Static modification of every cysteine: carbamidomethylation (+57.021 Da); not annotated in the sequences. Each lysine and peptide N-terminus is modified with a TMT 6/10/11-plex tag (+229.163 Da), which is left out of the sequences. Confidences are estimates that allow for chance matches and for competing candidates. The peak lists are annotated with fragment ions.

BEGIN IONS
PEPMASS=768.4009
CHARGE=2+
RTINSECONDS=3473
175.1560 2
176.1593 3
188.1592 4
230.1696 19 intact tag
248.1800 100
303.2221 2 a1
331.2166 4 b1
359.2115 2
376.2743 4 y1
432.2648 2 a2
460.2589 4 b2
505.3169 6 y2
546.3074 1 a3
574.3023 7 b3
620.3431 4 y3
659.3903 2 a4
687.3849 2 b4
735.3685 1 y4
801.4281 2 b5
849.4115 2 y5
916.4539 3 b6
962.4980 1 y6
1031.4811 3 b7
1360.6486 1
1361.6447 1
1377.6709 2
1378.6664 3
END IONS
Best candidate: TENLNDDEK
How sure: near certain
Modified residues: only the fixed ones
Chemical formula: C58[13C]8H108N14[15N]2O25
Monoisotopic mass: 1534.7881 Da
Precursor mass error: -0.5 ppm
Matched intensity: 37%
Backbone bonds with an ion: 8 of 8
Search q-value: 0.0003
Order taken from the database: none

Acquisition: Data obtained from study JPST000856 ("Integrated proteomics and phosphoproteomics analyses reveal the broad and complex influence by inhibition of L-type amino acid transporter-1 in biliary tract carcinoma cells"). Source organism: Homo sapiens. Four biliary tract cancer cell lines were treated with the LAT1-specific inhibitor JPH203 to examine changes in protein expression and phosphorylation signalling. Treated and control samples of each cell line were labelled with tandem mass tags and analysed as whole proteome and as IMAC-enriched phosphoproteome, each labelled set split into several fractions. Cells treated with JPH203 for 1 day; proteins digested, TMT-labelled, phosphopeptides enriched by immobilized metal affinity chromatography (IMAC) or whole proteome analysed; fractionated; LC-MS/MS on Q Exactive with MS2-based TMT quantitation. Experimental condition: strain: KKU-213; material: biliary tract cancer cells; extract: whole proteome. Enzyme: trypsin. For these measurements the instrument was Q Exactive.